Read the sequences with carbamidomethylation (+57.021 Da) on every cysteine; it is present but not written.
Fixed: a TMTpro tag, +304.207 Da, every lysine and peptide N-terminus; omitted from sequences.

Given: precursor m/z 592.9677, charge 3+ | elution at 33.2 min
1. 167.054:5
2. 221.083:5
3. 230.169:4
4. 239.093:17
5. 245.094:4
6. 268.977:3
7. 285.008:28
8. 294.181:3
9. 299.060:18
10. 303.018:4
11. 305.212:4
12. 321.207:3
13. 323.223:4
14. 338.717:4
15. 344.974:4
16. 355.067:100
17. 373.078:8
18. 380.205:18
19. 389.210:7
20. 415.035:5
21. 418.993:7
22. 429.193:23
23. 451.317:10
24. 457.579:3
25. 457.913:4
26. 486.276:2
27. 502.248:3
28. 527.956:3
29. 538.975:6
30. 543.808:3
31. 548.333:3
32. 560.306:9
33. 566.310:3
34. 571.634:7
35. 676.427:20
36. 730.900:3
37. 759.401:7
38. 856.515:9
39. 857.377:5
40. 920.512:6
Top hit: RGS(+79.97)GDPM(+15.99)PQK
Certainty: 60%
Also possible: something else (confidence 40%)
Fragment assignments: 294.18 -> b3-H3PO4++, 305.21 -> intact tag, 338.72 -> y3++, 380.21 -> b5-H3PO4++, 429.19 -> b5++, 451.32 -> y1+, 502.25 -> b7-H3PO4++, 560.31 -> prec-H3PO4+++, 571.63 -> prec-CH4SO+++, 676.43 -> y3+, 759.40 -> b5-H3PO4+, 856.52 -> y5-CH4SO+, 857.38 -> b5+, 920.51 -> y5+

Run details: The sample: fraction: 6. Protease: trypsin. Tandem mass spectra were obtained by HCD.